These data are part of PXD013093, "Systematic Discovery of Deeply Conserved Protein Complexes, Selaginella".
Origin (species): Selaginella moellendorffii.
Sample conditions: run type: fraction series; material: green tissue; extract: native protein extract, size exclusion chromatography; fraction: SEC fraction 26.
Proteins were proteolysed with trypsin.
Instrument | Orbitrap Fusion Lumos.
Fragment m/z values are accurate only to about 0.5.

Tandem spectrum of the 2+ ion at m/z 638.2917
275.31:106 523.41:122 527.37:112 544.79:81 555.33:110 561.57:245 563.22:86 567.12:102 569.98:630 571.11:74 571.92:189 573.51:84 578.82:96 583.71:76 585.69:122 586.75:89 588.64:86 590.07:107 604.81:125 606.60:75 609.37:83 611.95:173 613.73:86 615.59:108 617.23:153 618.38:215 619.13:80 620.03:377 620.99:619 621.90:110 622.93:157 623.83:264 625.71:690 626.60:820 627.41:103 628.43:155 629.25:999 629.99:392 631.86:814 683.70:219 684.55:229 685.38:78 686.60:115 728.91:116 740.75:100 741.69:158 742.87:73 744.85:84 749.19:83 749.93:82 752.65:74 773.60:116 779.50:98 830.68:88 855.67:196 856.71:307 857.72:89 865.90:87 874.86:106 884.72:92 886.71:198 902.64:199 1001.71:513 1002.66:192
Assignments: none
Possible peptides: no reliable match
Precursor neutral mass: 1274.569 Da